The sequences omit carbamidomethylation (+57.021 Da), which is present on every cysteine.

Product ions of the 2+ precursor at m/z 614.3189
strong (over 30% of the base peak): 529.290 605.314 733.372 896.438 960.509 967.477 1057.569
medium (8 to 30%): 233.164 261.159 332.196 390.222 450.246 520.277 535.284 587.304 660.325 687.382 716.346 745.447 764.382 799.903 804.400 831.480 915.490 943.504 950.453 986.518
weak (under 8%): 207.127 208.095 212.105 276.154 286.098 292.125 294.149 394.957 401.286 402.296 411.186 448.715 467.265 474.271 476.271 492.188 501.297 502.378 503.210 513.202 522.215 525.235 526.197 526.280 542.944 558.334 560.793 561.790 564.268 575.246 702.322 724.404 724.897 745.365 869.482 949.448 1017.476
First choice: FIAYQETVEK
Confidence: 99%
Also possible: none
Formula: C57H86N12O18 | Calculated mass: 1226.6183 Da | Mass error: +4.0 ppm | Bonds covered: 6 of 9 | From protein: HEAT repeat-containing protein 3 (HEATR3, Q7Z4Q2) | Position in protein: 667-676 | Precursor neutral mass: 1226.623 Da | Residues the ladder does not order: F1-I2, T7-V8, E9-K10
Peak identities: 276.154 = y2, 476.271 = y4, 605.314 = y5, 733.372 = y6, 896.438 = y7, 967.477 = y8, 261.159 = b2, 332.196 = b3, 587.304 = y5-H2O, 716.346 = y6-NH3, 950.453 = y8-NH3, 233.164 = a2, 522.215 = internal YQET

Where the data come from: Taxonomy: Homo sapiens. Recorded for this sample: strain: FreeStyle 293-F; material: cells; treatment: vehicle (DMSO); time: 10 min. Protease: trypsin.